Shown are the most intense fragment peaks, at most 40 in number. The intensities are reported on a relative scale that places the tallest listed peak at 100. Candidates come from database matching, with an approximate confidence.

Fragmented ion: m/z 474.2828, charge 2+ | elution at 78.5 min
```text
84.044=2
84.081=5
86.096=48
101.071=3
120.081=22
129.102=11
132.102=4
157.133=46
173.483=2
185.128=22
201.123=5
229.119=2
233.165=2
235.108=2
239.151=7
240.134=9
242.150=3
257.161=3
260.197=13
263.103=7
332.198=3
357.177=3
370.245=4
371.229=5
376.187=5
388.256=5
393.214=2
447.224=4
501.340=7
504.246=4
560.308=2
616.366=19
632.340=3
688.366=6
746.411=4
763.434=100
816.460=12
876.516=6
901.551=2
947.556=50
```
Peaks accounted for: 132.10: y1, 260.20: y2, 388.26: y3, 501.34: y4, 616.37: y5, 763.43: y6, 876.52: y7, 185.13: b2, 332.20: b3, 447.22: b4, 560.31: b5, 688.37: b6, 816.46: b7, 370.25: y3-H2O, 371.23: y3-NH3, 746.41: y6-NH3, 157.13: a2, 947.56: p, 201.12: int DI-CO, 229.12: int DI, 235.11: int FD-CO, 242.15: int IQ, 257.16: int QK, 263.10: int FD, 357.18: int DIQ, 376.19: int LFD, 504.25: int FDIQ, 84.04: imm(Q-NH3), 84.08: imm(K-NH3), 86.10: imm(L/I), 101.07: imm(Q), 120.08: imm(F)
Putative peptide: ALFDIQKI 99%
Explained intensity: 92%; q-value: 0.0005; Precursor neutral mass: 946.551 Da

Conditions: The origin of the sample is Homo sapiens. Recorded for this sample: run type: fraction series; strain: SK-N-MC expressing HLA-A*02:01; material: cells; health: Ewing sarcoma; treatment: untreated; extract: HLA class I peptides (bb7.2 immunoprecipitation); fraction: 9. Enzyme: none (no digestion step). Data acquired on Orbitrap Fusion.